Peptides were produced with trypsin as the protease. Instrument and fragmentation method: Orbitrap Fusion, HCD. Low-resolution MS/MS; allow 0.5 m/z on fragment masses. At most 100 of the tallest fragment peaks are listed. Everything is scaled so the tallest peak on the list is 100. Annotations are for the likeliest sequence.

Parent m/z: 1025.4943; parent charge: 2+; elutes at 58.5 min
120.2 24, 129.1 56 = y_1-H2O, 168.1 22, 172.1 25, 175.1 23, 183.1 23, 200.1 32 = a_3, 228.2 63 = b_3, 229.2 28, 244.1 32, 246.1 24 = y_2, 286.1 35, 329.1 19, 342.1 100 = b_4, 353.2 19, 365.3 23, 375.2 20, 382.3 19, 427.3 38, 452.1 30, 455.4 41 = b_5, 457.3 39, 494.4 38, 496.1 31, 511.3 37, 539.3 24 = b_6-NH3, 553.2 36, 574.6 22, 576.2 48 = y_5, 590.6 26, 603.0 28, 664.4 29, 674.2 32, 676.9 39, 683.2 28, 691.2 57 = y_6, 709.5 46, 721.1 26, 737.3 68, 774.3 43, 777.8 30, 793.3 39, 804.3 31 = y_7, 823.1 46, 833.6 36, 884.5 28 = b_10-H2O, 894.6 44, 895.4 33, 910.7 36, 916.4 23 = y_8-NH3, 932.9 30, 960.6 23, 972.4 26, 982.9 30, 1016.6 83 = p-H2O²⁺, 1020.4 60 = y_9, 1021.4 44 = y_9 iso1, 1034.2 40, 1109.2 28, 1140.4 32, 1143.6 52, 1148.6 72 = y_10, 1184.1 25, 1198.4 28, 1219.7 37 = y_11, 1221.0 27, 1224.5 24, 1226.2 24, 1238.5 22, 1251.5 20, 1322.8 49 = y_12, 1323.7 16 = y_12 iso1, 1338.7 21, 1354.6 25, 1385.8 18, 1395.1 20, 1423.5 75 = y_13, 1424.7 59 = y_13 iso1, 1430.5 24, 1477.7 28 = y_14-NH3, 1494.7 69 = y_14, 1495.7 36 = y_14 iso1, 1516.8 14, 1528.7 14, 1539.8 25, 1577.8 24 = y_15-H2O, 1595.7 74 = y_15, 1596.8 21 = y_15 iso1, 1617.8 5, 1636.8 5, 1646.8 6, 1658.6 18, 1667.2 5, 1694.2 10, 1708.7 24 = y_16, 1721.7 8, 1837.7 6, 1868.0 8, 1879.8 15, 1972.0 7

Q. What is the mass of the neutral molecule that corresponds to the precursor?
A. That works out to 2048.974 Da: (m/z − 1.00728) × 2.

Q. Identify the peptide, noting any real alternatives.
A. GGINLTATCAQSELDNDTVK [confident, 99%]